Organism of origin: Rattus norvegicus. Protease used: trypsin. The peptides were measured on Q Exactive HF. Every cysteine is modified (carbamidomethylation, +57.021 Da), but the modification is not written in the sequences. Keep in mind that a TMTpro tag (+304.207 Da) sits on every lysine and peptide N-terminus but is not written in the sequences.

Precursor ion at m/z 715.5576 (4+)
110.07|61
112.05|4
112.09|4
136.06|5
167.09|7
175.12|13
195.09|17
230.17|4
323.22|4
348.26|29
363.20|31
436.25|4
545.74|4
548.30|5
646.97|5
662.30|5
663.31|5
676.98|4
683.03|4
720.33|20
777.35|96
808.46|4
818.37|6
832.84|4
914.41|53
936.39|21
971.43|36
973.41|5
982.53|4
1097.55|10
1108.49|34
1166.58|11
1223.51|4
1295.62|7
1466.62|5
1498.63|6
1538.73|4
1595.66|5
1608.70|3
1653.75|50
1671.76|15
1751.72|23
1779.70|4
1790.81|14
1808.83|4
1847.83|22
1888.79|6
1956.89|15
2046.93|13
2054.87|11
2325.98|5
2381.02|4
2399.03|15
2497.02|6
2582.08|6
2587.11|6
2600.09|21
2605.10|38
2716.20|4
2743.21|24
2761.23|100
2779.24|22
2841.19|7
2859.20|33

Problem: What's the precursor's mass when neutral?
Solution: 2858.201 Da [(m/z − 1.00728) × 4].

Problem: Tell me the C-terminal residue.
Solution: R, arginine.

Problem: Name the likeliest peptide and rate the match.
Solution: {"MSTTTRDS(+79.97)EGWDHGHGGGAGDTSR": "98%"}

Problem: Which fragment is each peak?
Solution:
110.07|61 [immonium H]
112.05|4 [none]
112.09|4 [immonium R-NH3]
136.06|5 [none]
167.09|7 [internal-HG-CO]
175.12|13 [y1]
195.09|17 [internal-HG]
230.17|4 [none]
323.22|4 [none]
348.26|29 [none]
363.20|31 [y3]
436.25|4 [b1]
545.74|4 [y12-H2O^2]
548.30|5 [none]
646.97|5 [none]
662.30|5 [none]
663.31|5 [y7]
676.98|4 [none]
683.03|4 [none]
720.33|20 [y8]
777.35|96 [y9]
808.46|4 [none]
818.37|6 [none]
832.84|4 [y17-H3PO4^2]
914.41|53 [y10]
936.39|21 [b13-NH3^2]
971.43|36 [y11]
973.41|5 [b14^2]
982.53|4 [b6]
1097.55|10 [b7]
1108.49|34 [y12]
1166.58|11 [b8-H3PO4]
1223.51|4 [y13]
1295.62|7 [b9-H3PO4]
1466.62|5 [y15]
1498.63|6 [none]
1538.73|4 [b11-H3PO4]
1595.66|5 [y16]
1608.70|3 [none]
1653.75|50 [b12-H3PO4]
1671.76|15 [none]
1751.72|23 [b12]
1779.70|4 [y18-H3PO4]
1790.81|14 [b13-H3PO4]
1808.83|4 [none]
1847.83|22 [b14-H3PO4]
1888.79|6 [b13]
1956.89|15 [none]
2046.93|13 [none]
2054.87|11 [none]
2325.98|5 [y23-H3PO4]
2381.02|4 [none]
2399.03|15 [b21-H3PO4]
2497.02|6 [b21]
2582.08|6 [none]
2587.11|6 [b23-H3PO4]
2600.09|21 [none]
2605.10|38 [none]
2716.20|4 [none]
2743.21|24 [none]
2761.23|100 [none]
2779.24|22 [none]
2841.19|7 [none]
2859.20|33 [p]

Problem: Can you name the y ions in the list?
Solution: y1, y3, y7, y8, y9, y10, y11, y12, y13, y15 and y16.

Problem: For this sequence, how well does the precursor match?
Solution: The theoretical value, m/z 715.5573, yields a relative error of +0.5 ppm.